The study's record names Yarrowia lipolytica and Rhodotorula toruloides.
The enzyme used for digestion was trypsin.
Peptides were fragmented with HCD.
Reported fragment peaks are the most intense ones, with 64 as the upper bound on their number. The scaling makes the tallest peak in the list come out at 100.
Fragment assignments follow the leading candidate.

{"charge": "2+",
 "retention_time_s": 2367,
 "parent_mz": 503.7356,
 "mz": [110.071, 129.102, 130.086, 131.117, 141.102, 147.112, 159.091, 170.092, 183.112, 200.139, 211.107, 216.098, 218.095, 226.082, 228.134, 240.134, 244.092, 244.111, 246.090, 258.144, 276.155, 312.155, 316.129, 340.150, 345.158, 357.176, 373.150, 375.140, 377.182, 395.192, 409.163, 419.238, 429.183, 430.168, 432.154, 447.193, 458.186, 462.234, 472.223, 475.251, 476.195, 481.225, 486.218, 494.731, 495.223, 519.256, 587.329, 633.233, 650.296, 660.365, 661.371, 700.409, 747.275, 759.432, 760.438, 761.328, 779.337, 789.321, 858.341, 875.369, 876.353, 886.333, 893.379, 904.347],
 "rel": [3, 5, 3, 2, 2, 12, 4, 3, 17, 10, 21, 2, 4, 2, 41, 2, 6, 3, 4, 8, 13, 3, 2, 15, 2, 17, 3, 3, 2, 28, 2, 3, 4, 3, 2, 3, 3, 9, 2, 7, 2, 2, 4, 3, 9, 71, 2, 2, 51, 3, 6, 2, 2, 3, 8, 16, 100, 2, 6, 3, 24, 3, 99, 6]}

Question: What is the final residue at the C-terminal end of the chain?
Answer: Lysine (K)

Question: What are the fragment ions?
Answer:
147.112	y1 +K
276.155	y2 +E
462.234	y3 +W
519.256	y4 +G
650.296	y5 +M
779.337	y6 +E
893.379	y7 +N
447.193	y7 2+
228.134	b2 +LN
357.176	b3 +E
129.102	y1-H2O
130.086	y1-NH3
258.144	y2-H2O
761.328	y6-H2O
875.369	y7-H2O
876.353	y7-NH3
211.107	b2-NH3
340.150	b3-NH3
200.139	a2
494.731	precursor-H2O 2+
495.223	precursor-NH3 2+
216.098	internal NE-CO
226.082	internal NE-H2O
244.092	internal NE
316.129	internal WE
373.150	internal GWE
432.154	internal NEMG
159.091	W immonium

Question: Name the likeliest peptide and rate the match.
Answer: LNEMGWEK
Assignment confidence: 0.99